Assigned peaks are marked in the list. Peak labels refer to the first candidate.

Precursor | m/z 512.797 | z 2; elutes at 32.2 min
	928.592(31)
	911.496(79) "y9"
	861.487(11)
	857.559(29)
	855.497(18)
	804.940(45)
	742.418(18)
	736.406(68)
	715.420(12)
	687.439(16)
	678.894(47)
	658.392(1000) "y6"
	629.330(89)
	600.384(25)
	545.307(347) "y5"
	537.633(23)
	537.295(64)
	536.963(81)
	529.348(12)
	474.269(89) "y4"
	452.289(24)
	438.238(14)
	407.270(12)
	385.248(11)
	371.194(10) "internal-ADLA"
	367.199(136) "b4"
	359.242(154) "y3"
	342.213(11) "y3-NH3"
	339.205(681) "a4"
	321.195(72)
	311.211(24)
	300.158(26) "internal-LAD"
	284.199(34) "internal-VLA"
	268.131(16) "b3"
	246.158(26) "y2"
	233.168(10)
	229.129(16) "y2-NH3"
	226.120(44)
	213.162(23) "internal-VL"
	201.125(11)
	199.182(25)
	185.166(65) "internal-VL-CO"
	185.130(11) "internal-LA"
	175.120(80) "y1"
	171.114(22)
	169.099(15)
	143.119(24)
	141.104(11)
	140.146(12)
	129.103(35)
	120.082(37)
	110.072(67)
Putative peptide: ID(-18.01)GVLADLAR (fairly confident)
PTMs: dehydration on D2 | Formula: C45H77N13O14 | Monoisotopic mass: 1023.5713 Da | Intensity explained: 73% | From protein: Alcohol dehydrogenase (C3Y92_16320, A0A4V0YR64) | Observed mass: 1023.579 Da | Order not shown by the fragments: D2-G3

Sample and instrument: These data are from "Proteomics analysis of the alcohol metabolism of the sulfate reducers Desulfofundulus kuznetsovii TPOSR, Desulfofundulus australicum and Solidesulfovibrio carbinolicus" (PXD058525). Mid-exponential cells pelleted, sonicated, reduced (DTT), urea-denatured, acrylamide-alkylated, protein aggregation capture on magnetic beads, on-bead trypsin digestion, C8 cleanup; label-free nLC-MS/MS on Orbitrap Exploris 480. Recorded for this sample: material: cells; genotype: wild type; treatment: electron donor: methanol; dose: 20 mM; medium: sulfate basal medium with cobalt and vitamin B12; time: mid-exponential phase. Digest: trypsin. Mass spectrometer: Orbitrap Exploris 480. Fragmentation method: HCD.